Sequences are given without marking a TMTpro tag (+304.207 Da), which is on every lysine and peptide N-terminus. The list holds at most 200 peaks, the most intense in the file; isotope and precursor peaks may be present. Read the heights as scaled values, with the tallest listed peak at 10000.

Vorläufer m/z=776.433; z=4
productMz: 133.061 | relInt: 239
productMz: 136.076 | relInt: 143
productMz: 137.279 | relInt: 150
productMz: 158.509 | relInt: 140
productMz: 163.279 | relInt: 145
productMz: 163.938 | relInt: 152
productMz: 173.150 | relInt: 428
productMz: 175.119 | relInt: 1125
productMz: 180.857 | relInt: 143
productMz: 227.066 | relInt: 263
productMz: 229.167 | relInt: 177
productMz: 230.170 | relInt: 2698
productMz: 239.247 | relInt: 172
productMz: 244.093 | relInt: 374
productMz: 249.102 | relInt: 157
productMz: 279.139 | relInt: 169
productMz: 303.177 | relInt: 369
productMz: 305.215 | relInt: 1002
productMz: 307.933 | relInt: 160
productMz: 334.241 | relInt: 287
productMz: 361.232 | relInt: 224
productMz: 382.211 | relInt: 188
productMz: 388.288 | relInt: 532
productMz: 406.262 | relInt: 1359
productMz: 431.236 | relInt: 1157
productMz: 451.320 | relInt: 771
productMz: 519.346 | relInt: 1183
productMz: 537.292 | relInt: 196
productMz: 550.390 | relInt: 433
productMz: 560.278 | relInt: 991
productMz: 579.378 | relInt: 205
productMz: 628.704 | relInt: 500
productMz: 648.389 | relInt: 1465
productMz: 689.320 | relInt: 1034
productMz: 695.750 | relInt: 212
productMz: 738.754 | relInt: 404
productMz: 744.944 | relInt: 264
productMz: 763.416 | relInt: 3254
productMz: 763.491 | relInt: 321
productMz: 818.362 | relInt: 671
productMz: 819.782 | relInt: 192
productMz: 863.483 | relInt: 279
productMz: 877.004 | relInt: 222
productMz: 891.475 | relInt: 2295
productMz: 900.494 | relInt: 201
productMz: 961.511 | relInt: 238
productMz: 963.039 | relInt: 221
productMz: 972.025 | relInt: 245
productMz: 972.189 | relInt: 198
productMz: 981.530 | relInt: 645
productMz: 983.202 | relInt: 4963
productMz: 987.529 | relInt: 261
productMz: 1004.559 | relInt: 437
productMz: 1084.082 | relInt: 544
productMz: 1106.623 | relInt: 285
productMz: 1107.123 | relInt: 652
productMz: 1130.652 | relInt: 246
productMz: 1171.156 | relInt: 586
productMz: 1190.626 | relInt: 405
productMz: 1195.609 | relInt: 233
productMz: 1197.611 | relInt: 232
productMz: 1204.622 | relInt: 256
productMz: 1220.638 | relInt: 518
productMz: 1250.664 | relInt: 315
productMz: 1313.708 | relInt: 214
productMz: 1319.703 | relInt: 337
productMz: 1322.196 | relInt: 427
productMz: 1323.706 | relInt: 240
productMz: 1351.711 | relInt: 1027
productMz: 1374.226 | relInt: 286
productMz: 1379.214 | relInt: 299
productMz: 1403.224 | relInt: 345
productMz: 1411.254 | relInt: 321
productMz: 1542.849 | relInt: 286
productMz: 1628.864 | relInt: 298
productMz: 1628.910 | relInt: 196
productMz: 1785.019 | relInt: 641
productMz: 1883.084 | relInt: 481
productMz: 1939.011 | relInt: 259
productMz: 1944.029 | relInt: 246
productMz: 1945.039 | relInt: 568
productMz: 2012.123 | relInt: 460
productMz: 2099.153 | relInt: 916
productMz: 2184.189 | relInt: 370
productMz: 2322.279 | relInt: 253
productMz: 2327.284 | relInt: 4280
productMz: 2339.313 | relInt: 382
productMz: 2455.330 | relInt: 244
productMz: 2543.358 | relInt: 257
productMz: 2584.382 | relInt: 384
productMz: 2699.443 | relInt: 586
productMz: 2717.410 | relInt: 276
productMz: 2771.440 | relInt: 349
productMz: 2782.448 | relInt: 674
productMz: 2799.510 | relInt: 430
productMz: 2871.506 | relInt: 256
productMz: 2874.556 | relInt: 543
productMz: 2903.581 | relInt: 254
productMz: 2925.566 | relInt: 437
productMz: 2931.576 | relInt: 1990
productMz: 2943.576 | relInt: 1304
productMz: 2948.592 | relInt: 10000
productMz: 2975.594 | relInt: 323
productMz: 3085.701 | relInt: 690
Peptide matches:
- TLEDQLSEVKTKEEEQQR, probability 99%
Modifications: only the fixed ones
Theoretical neutral mass: 3101.7026 Da
Intensity explained: 32%
Backbone bonds with an ion: 17 of 17
Neutral mass: 3101.703 Da
Order not shown by the fragments: none
Labelled peaks: y(1) +R 175.119, y(2) +Q 303.177, y(3) +Q 431.236, y(4) +E 560.278, y(5) +E 689.320, y(6) +E 818.362, y(7) +K 1250.664, y(8) +T 1351.711, y(10) +VK 1883.084, y(11) +E 2012.123, y(12) +S 2099.153, y(13)(2+) +L 1106.623, y(15) +DQ 2455.330, y(16) +E 2584.382, b(1) +T 406.262, b(2) +L 519.346, b(3) +E 648.389, b(4) +D 763.416, b(5) +Q 891.475, b(6) +L 1004.559, b(8) +SE 1220.638, b(9) +V 1319.703, y(14)-H2O 2322.279, b(6)-NH3 987.529, a(5) 863.483, whole tag 305.215, y(13)(2+) 13C 1107.123

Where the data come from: Source species: Mus musculus. Conditions of this sample: strain: C57BL/6J; genotype: wild type; mixed in run: ages 6, 15, 24 and 30 months. Digestion of the proteins employed trypsin. Acquired on Orbitrap Fusion Lumos.